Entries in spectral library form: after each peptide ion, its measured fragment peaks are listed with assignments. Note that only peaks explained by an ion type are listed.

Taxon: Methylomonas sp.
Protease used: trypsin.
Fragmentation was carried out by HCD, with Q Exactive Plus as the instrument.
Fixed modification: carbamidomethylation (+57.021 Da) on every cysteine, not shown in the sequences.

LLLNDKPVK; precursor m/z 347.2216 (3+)
<peak mz="129.1025" i="88.28"/> y1-H2O
<peak mz="130.0864" i="39.55"/> y1-NH3
<peak mz="147.1130" i="62.26"/> y1
<peak mz="199.1806" i="100.00"/> a2
<peak mz="227.1754" i="19.81"/> b2
<peak mz="246.1815" i="10.38"/> y2
<peak mz="325.2234" i="10.52"/> y3-H2O
<peak mz="343.1628" i="6.26"/> int LND
<peak mz="343.2343" i="73.39"/> y3
<peak mz="407.2460" i="13.31"/> y7^2+
<peak mz="453.3188" i="5.98"/> y4-H2O
<peak mz="471.3267" i="22.67"/> y4
<peak mz="586.3551" i="16.58"/> y5
<peak mz="700.3987" i="43.38"/> y6
<peak mz="813.4753" i="11.53"/> y7
Assignment confidence: confident

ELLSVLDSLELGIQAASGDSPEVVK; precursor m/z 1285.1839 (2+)
<peak mz="147.1129" i="12.27"/> y1
<peak mz="169.0971" i="17.53"/> int SV-H2O
<peak mz="183.1130" i="15.62"/> int LS-H2O
<peak mz="187.1078" i="14.84"/> int SV
<peak mz="201.1231" i="13.32"/> int LS
<peak mz="215.1391" i="25.39"/> a2
<peak mz="227.1026" i="14.34"/> int PE
<peak mz="243.1339" i="59.81"/> b2
<peak mz="246.1811" i="23.38"/> y2
<peak mz="298.1402" i="21.55"/> int LDS-H2O
<peak mz="312.1554" i="11.83"/> int SLE-H2O
<peak mz="316.1507" i="15.14"/> int LDS
<peak mz="326.1710" i="24.01"/> int PEV
<peak mz="330.1656" i="10.74"/> int SLE
<peak mz="338.2097" i="19.48"/> b3-H2O
<peak mz="345.2504" i="16.15"/> y3
<peak mz="356.2185" i="27.51"/> b3
<peak mz="415.2192" i="17.08"/> int SVLD
<peak mz="425.2393" i="70.31"/> b4-H2O
<peak mz="429.2350" i="19.98"/> int LDSL
<peak mz="443.2514" i="21.63"/> b4
<peak mz="524.3087" i="68.31"/> b5-H2O
<peak mz="542.3217" i="22.47"/> b5
<peak mz="571.3458" i="79.39"/> y5
<peak mz="637.3921" i="15.47"/> b6-H2O
<peak mz="655.4045" i="12.17"/> b6
<peak mz="658.3773" i="100.00"/> y6
<peak mz="773.4048" i="11.26"/> y7
<peak mz="830.4264" i="36.30"/> y8
<peak mz="839.4515" i="27.64"/> b8-H2O
<peak mz="857.4590" i="17.31"/> b8
<peak mz="917.4574" i="59.77"/> y9
<peak mz="952.5328" i="12.92"/> b9-H2O
<peak mz="988.4947" i="41.70"/> y10
<peak mz="1059.5334" i="42.82"/> y11
<peak mz="1099.5862" i="10.90"/> b10
<peak mz="1170.5656" i="27.86"/> y12-NH3
<peak mz="1187.5901" i="37.48"/> y12
<peak mz="1300.6758" i="21.89"/> y13
<peak mz="1357.6971" i="91.50"/> y14
<peak mz="1470.7805" i="43.46"/> y15
<peak mz="1599.8246" i="28.54"/> y16
<peak mz="1712.9127" i="10.57"/> y17
<peak mz="1799.9489" i="10.97"/> y18
<peak mz="1914.9742" i="12.63"/> y19
Assignment confidence: confident

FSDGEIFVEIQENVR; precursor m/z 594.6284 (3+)
<peak mz="101.0715" i="8.45"/> Imm-Q
<peak mz="102.0554" i="19.02"/> Imm-E
<peak mz="120.0811" i="100.00"/> Imm-F
<peak mz="158.0923" i="4.95"/> y1-NH3
<peak mz="175.1191" i="33.91"/> y1
<peak mz="187.0711" i="5.71"/> int GE
<peak mz="201.1236" i="11.67"/> int VE-CO
<peak mz="207.1129" i="6.40"/> a2
<peak mz="219.1491" i="8.06"/> int FV-CO
<peak mz="229.1187" i="11.76"/> int VE
<peak mz="235.1072" i="5.29"/> b2
<peak mz="242.1501" i="7.53"/> int IQ
<peak mz="247.1447" i="6.25"/> int FV
<peak mz="261.1588" i="6.87"/> int IF
<peak mz="274.1873" i="5.85"/> y2
<peak mz="300.1536" i="7.19"/> int GEI
<peak mz="302.0977" i="10.94"/> int DGE
<peak mz="314.1617" i="5.56"/> y5-H2O^2+
<peak mz="371.2014" i="4.99"/> y3-NH3
<peak mz="388.2297" i="13.70"/> y3
<peak mz="389.1314" i="10.10"/> int SDGE
<peak mz="517.2745" i="28.81"/> y4
<peak mz="536.1993" i="10.09"/> b5
<peak mz="628.3069" i="13.98"/> y5-NH3
<peak mz="631.2739" i="7.39"/> b6-H2O
<peak mz="645.3319" i="54.44"/> y5
<peak mz="649.2834" i="9.98"/> b6
<peak mz="758.4167" i="35.50"/> y6
<peak mz="796.3458" i="5.74"/> b7
<peak mz="869.4459" i="8.61"/> y7-H2O
<peak mz="887.4581" i="38.60"/> y7
<peak mz="986.5329" i="12.65"/> y8
Assignment confidence: confident

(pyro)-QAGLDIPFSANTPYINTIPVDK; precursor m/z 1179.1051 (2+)
<peak mz="120.0813" i="2.10"/> Imm-F
<peak mz="129.1026" i="3.14"/> y1-H2O
<peak mz="130.0865" i="2.40"/> y1-NH3
<peak mz="143.1178" i="4.35"/> int GL-CO
<peak mz="147.1130" i="4.02"/> y1
<peak mz="169.1338" i="5.51"/> int PV-CO
<peak mz="171.1127" i="5.07"/> int GL
<peak mz="197.1285" i="3.94"/> int PV
<peak mz="201.1239" i="2.58"/> int LD-CO
<peak mz="216.0981" i="2.37"/> int NT
<peak mz="217.1335" i="9.19"/> int PF-CO
<peak mz="229.1180" i="3.67"/> int LD
<peak mz="244.1284" i="2.54"/> y2-H2O
<peak mz="245.1297" i="7.54"/> int PF
<peak mz="261.1234" i="4.22"/> int PY
<peak mz="262.1399" i="23.78"/> y2
<peak mz="286.1396" i="32.93"/> int GLD
<peak mz="312.1550" i="10.13"/> int PVD
<peak mz="314.1500" i="3.51"/> int PFS-H2O
<peak mz="325.1869" i="26.34"/> a4
<peak mz="332.1600" i="7.84"/> int PFS
<peak mz="353.1816" i="25.10"/> b4
<peak mz="361.2085" i="3.55"/> y3
<peak mz="374.2083" i="4.25"/> int PYI
<peak mz="403.1980" i="3.26"/> int PFSA
<peak mz="458.2607" i="100.00"/> y4
<peak mz="468.2086" i="69.48"/> b5
<peak mz="488.2502" i="4.28"/> int PYIN
<peak mz="517.2401" i="7.10"/> int PFSAN
<peak mz="553.2970" i="4.02"/> a6
<peak mz="581.2927" i="6.59"/> b6
<peak mz="589.2980" i="6.35"/> int PYINT
<peak mz="618.2877" i="11.68"/> int PFSANT
<peak mz="672.3867" i="2.04"/> y6
<peak mz="702.3829" i="3.25"/> int PYINTI
<peak mz="786.4362" i="8.36"/> y7
<peak mz="899.5135" i="3.59"/> y8
<peak mz="1159.6357" i="14.27"/> y10
<peak mz="1260.6757" i="2.70"/> y11
<peak mz="1374.7246" i="3.81"/> y12
<peak mz="1532.7863" i="2.96"/> y14
<peak mz="1776.9222" i="6.30"/> y16
Assignment confidence: confident